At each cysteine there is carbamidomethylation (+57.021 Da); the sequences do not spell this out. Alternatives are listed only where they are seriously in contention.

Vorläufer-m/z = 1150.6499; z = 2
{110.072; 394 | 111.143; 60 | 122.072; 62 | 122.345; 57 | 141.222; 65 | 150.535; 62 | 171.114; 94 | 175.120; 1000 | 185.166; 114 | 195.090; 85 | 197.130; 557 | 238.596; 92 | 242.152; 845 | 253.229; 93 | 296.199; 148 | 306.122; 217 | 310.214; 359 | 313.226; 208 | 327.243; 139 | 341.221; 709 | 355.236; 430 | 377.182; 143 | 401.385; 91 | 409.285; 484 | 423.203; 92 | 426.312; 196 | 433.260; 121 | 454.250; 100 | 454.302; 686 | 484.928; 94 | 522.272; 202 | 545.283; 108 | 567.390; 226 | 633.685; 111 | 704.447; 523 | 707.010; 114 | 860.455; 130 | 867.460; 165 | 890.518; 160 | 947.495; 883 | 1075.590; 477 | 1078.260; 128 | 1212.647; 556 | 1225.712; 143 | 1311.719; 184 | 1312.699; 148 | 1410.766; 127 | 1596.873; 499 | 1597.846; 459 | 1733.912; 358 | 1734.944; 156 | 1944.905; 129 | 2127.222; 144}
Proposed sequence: GALVLIHGEVVHKSKQNLSDR
Probability correct: 99%
Other candidates: nothing close
PTMs: none; Chemical formula: C100H170N32O30; Calculated mass: 2299.2761 Da; Precursor error: +4.0 ppm; Share of listed intensity explained: 63%; From protein: Phytanoyl-CoA dioxygenase domain-containing protein 1 (PHYHD1, Q5SRE7); Location: 235-255; Measured neutral mass: 2299.285 Da
Ions assigned:
- 110.072: immonium H
- 175.120: y1
- 195.090: int HG
- 242.152: b3
- 313.226: a4
- 341.221: b4
- 377.182: y3
- 423.203: int HGEV
- 426.312: a5
- 454.302: b5
- 567.390: b6
- 704.447: b7
- 860.455: y7
- 867.460: y15++
- 890.518: b9
- 947.495: y8
- 1075.590: y9
- 1212.647: y10
- 1225.712: b12
- 1311.719: y11
- 1410.766: y12
- 1596.873: y14
- 1733.912: y15

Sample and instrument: This one is from Homo sapiens. Proteins were subjected to digestion with trypsin. Precursors were fragmented using HCD.